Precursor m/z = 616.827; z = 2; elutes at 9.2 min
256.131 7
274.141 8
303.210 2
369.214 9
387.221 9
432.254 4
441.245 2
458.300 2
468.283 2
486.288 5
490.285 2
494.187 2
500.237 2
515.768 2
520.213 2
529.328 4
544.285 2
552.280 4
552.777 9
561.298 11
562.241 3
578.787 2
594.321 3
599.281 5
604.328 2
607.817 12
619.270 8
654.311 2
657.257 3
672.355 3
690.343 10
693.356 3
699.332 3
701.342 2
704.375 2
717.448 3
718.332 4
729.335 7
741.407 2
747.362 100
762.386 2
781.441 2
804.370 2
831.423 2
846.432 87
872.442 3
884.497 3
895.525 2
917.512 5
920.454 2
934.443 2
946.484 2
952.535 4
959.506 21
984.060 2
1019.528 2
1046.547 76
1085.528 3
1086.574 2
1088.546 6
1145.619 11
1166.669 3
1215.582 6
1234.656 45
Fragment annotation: {"y6": 747.362, "y7": 846.432, "y9": 1046.547, "y8": 959.506, "precursor-H2O(2+)": 607.817, "y10": 1145.619, "y4": 561.298, "y5": 690.343, "b4-H2O": 369.214, "b4": 387.221, "b3": 274.141, "b3-H2O": 256.131, "b5": 486.288, "y3": 432.254, "b7": 672.355, "b5-H2O": 468.283, "a5": 458.300, "y2": 303.210}
Assignment: SVSLVGEEERK
ID confidence: firm, 99%
Alternatives: none
Molecular formula: C51H89N15O20 | Monoisotopic mass: 1231.6408 Da | Explained intensity: 68% | Bonds covered: 9 of 10 | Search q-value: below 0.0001 | From protein: Probable ATP-dependent RNA helicase DDX27 (Ddx27, Q921N6) | Taxon: Mus musculus | Order taken from the database: R10-K11

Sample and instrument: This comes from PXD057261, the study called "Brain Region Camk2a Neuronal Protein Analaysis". Organism of origin: Mus musculus. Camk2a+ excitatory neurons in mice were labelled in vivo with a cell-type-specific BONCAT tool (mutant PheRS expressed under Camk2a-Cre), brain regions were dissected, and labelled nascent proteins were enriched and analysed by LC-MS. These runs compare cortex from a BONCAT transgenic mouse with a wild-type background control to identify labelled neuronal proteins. Sample conditions: extract: BONCAT-labelled protein enrichment (DBCO beads). Digestion protease: trypsin. Spectrometer: timsTOF Pro.